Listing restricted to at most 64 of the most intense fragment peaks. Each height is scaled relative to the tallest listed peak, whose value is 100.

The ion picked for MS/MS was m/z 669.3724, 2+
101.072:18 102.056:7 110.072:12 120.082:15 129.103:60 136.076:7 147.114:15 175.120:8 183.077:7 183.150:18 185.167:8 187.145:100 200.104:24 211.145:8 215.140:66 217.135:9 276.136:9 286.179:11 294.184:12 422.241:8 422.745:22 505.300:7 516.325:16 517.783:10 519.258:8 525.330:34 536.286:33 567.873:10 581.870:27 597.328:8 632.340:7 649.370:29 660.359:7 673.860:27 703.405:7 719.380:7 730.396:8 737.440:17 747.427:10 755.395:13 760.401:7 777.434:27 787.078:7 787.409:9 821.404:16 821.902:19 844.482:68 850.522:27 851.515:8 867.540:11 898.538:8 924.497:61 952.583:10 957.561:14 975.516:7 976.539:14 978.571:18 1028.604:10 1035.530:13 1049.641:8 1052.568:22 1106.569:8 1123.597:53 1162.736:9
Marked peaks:
y1 +K: 147.11
y2 +F: 294.18
y3 +Q: 422.24
y4 +N: 536.29
y5 +I: 649.37
y6 +Q: 777.43
y7 +F: 924.50
y8 +Q: 1052.57
y9 +A: 1123.60
b2 +TL: 215.14
b3 +A: 286.18
y1-H2O: 129.10
y4-NH3: 519.26
y5-NH3: 632.34
y6-NH3: 760.40
y8-NH3: 1035.53
y9-NH3: 1106.57
a2: 187.15
precursor-H2O^2: 660.36
AQ internal: 200.10
QF internal: 276.14
Imm-Q: 101.07
Imm-F: 120.08
Proposed sequence: TLAQFQINQFK, 0.99
Mass error: +12.2 ppm; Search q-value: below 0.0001; Source protein: Acyl-CoA dehydrogenase (DEACI_1119, A0A8S0XAY4); Location: 274-284; Taxon: Acididesulfobacillus acetoxydans; Order not fixed by the main ion series: T1-L2

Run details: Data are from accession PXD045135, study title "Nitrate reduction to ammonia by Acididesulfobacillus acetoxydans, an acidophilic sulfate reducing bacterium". The specimen is from Acididesulfobacillus acetoxydans. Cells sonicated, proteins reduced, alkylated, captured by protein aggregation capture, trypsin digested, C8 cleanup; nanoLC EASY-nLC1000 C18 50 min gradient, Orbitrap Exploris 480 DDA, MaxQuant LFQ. Sample details: strain: DSM 29876; material: cells; medium: anoxic basal medium with glycerol and yeast extract; time: mid-exponential phase; treatment: sulfate as electron acceptor (20 mM sulfate). The peptides come from proteins digested with trypsin. Instrument and fragmentation method: Orbitrap Exploris 480, HCD.